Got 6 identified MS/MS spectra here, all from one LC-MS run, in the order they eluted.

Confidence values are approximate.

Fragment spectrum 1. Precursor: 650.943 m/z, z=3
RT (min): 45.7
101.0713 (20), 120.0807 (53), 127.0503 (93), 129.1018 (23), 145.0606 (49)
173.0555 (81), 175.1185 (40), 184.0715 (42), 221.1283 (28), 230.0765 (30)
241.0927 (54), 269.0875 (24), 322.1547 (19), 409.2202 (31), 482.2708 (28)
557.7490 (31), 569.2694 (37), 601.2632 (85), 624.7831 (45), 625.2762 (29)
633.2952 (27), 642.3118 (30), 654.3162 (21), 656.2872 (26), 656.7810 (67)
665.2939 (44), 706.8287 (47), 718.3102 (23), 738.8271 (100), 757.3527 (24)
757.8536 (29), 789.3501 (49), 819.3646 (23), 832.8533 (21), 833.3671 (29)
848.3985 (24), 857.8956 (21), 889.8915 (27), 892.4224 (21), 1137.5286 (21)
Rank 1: GDGGSTFQSTTGHC(+57.02)VHM(+15.99)R - confident
Molecular formula: C77H119N27O29S2
Backbone bonds with an ion: 10 of 17
Organism: Homo sapiens
Observed mass: 1949.807 Da
Peak assignments:
- 101.0713: imm(Q)
- 120.0807: imm(F)
- 145.0606: a2
- 173.0555: b2
- 175.1185: y1
- 230.0765: b3
- 269.0875: b4-18
- 322.1547: y2
- 557.7490: y9(2+)
- 601.2632: y10(2+)
- 633.2952: y11-64(2+)
- 654.3162: y5-64
- 656.2872: y11-18(2+)
- 656.7810: y11-17(2+)
- 665.2939: y11(2+)
- 706.8287: y12-64(2+)
- 718.3102: y5
- 738.8271: y12(2+)
- 757.3527: y13-64(2+)
- 757.8536: y13-64(2+) 13C
- 789.3501: y13(2+)
- 848.3985: y7-64
- 889.8915: y16(2+)
- 1137.5286: y10-64

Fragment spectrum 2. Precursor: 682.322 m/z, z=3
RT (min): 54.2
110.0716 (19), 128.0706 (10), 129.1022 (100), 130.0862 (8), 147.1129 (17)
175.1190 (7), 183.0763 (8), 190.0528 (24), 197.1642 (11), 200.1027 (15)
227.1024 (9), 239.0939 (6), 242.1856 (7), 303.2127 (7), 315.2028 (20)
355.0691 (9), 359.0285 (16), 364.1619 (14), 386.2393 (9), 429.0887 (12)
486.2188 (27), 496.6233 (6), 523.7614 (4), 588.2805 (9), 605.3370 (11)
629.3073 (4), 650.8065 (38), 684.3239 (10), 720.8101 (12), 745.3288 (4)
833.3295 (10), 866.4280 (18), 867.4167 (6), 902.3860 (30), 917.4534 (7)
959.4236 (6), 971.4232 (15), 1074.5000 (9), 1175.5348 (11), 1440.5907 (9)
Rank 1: KLPEHPEGGEPEDDEAPAK - fairly confident
Molecular formula: C87H133N23O34
Backbone bonds with an ion: 7 of 18
Organism: Homo sapiens
Observed mass: 2043.944 Da
Peak assignments:
- 110.0716: imm(H)
- 129.1022: y1-18
- 130.0862: y1-17
- 147.1129: y1
- 227.1024: int(PE)
- 242.1856: b2
- 315.2028: y3
- 364.1619: y7-18(2+)
- 386.2393: y4
- 486.2188: y9(2+)
- 605.3370: b5
- 650.8065: b12(2+)
- 720.8101: y14(2+)
- 745.3288: y7
- 902.3860: y17(2+)
- 971.4232: y9
- 1074.5000: b10
- 1440.5907: y14

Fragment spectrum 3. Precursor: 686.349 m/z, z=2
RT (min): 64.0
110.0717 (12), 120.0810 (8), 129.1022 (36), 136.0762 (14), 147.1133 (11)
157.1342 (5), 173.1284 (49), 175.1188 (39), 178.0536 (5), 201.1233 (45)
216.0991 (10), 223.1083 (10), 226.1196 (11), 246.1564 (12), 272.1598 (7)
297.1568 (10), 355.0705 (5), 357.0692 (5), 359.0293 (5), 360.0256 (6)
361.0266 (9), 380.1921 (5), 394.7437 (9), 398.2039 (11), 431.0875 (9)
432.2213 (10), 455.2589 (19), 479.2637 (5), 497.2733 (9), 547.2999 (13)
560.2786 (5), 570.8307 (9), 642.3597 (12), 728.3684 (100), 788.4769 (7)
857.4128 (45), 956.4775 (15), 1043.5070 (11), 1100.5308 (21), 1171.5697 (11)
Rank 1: SLAGSVEPAQGEAR - confident
Molecular formula: C56H94N18O22
Backbone bonds with an ion: 10 of 13
Organism: Homo sapiens
Observed mass: 1370.683 Da
Peak assignments:
- 173.1284: a2
- 175.1188: y1
- 201.1233: b2
- 216.0991: int(AGS)
- 246.1564: y2
- 272.1598: b3
- 297.1568: int(PAQ)
- 398.2039: b5-18
- 432.2213: y4
- 497.2733: b6-18
- 560.2786: y5
- 728.3684: y7
- 857.4128: y8
- 956.4775: y9
- 1043.5070: y10
- 1100.5308: y11
- 1171.5697: y12

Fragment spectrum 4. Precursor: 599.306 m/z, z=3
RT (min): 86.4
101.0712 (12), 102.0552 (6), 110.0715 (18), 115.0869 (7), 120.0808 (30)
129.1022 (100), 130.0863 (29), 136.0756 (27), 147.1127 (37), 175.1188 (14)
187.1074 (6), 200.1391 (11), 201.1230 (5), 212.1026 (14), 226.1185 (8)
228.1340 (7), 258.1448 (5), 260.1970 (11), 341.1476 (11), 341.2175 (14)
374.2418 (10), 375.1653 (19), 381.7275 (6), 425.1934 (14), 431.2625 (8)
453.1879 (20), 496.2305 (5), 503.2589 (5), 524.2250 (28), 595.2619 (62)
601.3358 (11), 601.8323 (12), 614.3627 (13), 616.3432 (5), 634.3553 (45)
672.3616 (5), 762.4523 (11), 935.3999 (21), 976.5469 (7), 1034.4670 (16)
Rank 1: (-17.03)-QGFHAAPQDVKPNYLK - fairly confident
Molecular formula: C83H122N22O23
Backbone bonds with an ion: 9 of 15
Organism: Homo sapiens
Observed mass: 1794.896 Da
Peak assignments:
- 101.0712: imm(Q)
- 110.0715: imm(H)
- 120.0808: imm(F)
- 129.1022: y1-18
- 130.0863: y1-17
- 136.0756: imm(Y)
- 147.1127: y1
- 212.1026: int(PN)
- 226.1185: int(PQ)
- 260.1970: y2
- 341.1476: int(PQD)
- 375.1653: int(PNY)
- 381.7275: y6(2+)
- 425.1934: a4
- 431.2625: y7(2+)
- 453.1879: b4
- 496.2305: a5
- 503.2589: int(KPNY)
- 524.2250: b5
- 595.2619: b6
- 601.3358: y10(2+)
- 601.8323: y10(2+) 13C
- 634.3553: y5
- 762.4523: y6
- 935.3999: b9
- 976.5469: y8
- 1034.4670: b10

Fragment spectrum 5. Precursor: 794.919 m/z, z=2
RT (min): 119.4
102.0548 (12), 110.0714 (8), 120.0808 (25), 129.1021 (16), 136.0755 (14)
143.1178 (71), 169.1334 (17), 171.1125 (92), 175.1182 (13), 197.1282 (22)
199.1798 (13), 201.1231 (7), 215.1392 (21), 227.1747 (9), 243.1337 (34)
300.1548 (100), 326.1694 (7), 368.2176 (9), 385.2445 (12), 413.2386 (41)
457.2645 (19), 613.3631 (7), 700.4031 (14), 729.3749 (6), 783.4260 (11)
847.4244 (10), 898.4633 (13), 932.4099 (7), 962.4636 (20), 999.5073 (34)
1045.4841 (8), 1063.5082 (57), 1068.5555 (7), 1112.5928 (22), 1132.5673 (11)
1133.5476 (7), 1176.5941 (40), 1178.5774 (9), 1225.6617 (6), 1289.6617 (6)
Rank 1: GIEILTDM(+15.99)SRPVEL - confident
Molecular formula: C68H117N17O24S
Backbone bonds with an ion: 10 of 13
Organism: Homo sapiens
Observed mass: 1587.823 Da
Peak assignments:
- 102.0548: imm(E)
- 143.1178: a2
- 169.1334: int(PV-28)
- 171.1125: b2
- 197.1282: int(PV)
- 199.1798: int(IL-28)
- 215.1392: int(LT)
- 227.1747: int(IL)
- 243.1337: y2-18
- 300.1548: b3
- 326.1694: int(PVE)
- 385.2445: a4
- 413.2386: b4
- 457.2645: y4
- 613.3631: y5
- 700.4031: y6
- 729.3749: b13(2+)
- 847.4244: y7
- 898.4633: y8-64
- 962.4636: y8
- 999.5073: y9-64
- 1045.4841: y9-18
- 1063.5082: y9
- 1112.5928: y10-64
- 1132.5673: b10
- 1176.5941: y10
- 1289.6617: y11

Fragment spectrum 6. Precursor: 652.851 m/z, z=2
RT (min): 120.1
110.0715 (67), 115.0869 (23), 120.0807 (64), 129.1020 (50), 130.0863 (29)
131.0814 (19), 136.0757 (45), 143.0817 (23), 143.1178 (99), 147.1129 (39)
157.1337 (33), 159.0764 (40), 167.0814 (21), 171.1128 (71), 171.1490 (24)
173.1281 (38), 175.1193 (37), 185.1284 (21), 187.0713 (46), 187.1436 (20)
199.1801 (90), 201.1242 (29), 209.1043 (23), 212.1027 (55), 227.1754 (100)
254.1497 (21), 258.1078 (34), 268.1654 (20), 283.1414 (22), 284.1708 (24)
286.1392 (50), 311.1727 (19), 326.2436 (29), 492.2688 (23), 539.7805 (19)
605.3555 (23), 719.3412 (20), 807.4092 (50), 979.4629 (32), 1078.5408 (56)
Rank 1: (+42.01)-ALSALSDLHAHK - confident
Molecular formula: C57H93N17O18
Backbone bonds with an ion: 6 of 11
Organism: Homo sapiens
Observed mass: 1303.687 Da
Peak assignments:
- 110.0715: imm(H)
- 129.1020: y1-18
- 130.0863: y1-17
- 147.1129: y1
- 284.1708: y2
- 492.2688: y4
- 539.7805: y10(2+)
- 605.3555: y5
- 807.4092: y7

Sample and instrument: Derived from Homo sapiens. The sample: strain: primary erythroid progenitor (CFU-E) cells; material: whole cell lysate; clinical group: healthy donor; treatment: unstimulated, growth factor deprived; method: label-free LC-MS/MS, Q Exactive. Fragmentation | HCD.